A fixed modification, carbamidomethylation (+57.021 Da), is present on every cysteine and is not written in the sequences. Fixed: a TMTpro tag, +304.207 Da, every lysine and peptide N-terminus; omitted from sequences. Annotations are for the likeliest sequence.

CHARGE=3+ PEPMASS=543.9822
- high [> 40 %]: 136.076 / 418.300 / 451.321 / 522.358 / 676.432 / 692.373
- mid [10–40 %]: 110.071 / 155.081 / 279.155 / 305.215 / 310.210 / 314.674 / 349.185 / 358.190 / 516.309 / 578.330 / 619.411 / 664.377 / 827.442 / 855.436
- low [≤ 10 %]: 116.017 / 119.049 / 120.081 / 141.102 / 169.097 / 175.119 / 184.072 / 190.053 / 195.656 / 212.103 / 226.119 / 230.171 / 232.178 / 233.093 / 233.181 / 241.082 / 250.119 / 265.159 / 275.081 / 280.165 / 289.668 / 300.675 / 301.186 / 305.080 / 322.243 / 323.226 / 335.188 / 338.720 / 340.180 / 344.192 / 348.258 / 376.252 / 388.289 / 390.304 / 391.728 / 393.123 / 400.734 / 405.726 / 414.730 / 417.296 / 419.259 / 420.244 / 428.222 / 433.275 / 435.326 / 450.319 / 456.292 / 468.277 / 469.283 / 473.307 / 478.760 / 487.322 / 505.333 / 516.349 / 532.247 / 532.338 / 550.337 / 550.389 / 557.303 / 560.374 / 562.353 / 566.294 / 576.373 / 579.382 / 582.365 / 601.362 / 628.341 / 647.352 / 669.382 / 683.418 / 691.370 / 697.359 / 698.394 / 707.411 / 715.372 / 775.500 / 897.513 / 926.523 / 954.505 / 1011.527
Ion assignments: [(451.32, "y1+ +K"), (522.36, "y2+ +A"), (619.41, "y3+ +P"), (310.21, "y3++"), (676.43, "y4+ +G"), (338.72, "y4++"), (775.50, "y5+ +V"), (418.30, "b1+ +I"), (578.33, "b2+ +C"), (692.37, "b3+ +N"), (855.44, "b4+ +Y"), (954.51, "b5+ +V"), (1011.53, "b6+ +G"), (505.33, "y2-NH3+"), (390.30, "a1+"), (550.34, "a2+"), (664.38, "a3+"), (827.44, "a4+"), (141.10, "int(PA-CO)"), (155.08, "int(GP)"), (169.10, "int(PA)"), (226.12, "int(GPA)"), (275.08, "int(CN)"), (136.08, "immonium Y"), (305.22, "tag ion")]
Peptide call: ICNYVGPAK, 99%
Calculated mass: 1628.9205 Da | Precursor error: +2.6 ppm | Share of listed intensity explained: 62% | Bonds covered: 8 of 8 | Residues whose order the peaks leave open: none

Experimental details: The sample was sourced from Homo sapiens. Sample conditions: material: cells. The protease here was trypsin. The method of fragmentation was HCD.